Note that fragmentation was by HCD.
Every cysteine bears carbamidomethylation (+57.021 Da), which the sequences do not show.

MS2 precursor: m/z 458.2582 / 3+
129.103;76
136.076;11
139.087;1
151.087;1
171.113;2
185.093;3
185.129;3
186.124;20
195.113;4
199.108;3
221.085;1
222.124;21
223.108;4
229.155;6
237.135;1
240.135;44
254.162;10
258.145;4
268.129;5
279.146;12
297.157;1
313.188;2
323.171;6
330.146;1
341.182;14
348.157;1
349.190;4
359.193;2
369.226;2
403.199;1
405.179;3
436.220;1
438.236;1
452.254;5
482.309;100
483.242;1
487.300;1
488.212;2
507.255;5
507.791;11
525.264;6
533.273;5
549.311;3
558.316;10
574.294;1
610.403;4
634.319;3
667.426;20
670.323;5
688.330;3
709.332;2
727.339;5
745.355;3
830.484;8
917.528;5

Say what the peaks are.
  229.155 y2
  482.309 y4
  610.403 y5
  667.426 y6
  830.484 y7
  917.528 y8
  507.791 y9(2+)
  558.316 y10(2+)
  258.145 b2
  359.193 b3
  549.311 y10-18(2+)
  240.135 b2-18
  341.182 b3-18
  438.236 b4-18
  525.264 b5-18
  688.330 b6-18
  745.355 b7-18
  452.254 precursor-18(3+)
  171.113 internal-TP-28
  185.093 internal-PS
  186.124 internal-GK
  199.108 internal-TP
  254.162 internal-PR
  330.146 internal-PSY-18
  348.157 internal-PSY
  349.190 internal-YGK
  405.179 internal-PSYG
  436.220 internal-SYGK
  533.273 internal-PSYGK
  136.076 imm Y

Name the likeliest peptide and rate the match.
EKTPSYGKPRPL (confident)

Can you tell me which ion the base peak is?
The m/z 482.309 peak is y4, meaning the last 4 residues (PRPL), charge 1+.

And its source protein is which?
CNK3/IPCEF1 fusion protein (CNK3/IPCEF1, G9CGD6), residues 421 to 432 (shared; other genes: 1).

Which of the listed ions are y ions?
y2, y4, y5, y6, y7, y8, y9 and y10.

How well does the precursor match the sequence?
Expected m/z 458.2576; deviation +1.3 ppm.